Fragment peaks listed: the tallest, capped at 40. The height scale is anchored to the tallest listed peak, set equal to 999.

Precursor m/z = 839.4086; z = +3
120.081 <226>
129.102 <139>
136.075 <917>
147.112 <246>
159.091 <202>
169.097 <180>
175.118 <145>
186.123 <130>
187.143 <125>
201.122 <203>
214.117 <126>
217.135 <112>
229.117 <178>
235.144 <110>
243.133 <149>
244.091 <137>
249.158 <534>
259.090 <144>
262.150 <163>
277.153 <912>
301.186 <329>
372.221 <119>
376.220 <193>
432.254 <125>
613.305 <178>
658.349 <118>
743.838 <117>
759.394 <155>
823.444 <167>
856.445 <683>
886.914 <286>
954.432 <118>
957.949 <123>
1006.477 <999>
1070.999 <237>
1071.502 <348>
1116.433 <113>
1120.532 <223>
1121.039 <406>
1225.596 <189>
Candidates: no peptide assigned
Precursor neutral mass: 2515.204 Da

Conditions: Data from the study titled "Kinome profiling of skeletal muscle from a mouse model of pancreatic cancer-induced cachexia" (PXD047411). Species sampled: Mus musculus. Sample details: strain: C57BL/6J; material: quadriceps muscle; extract: multiplexed kinase inhibitor bead enrichment. Enzymatic digestion was performed using trypsin. Instrument = Q Exactive HF; fragmentation = HCD.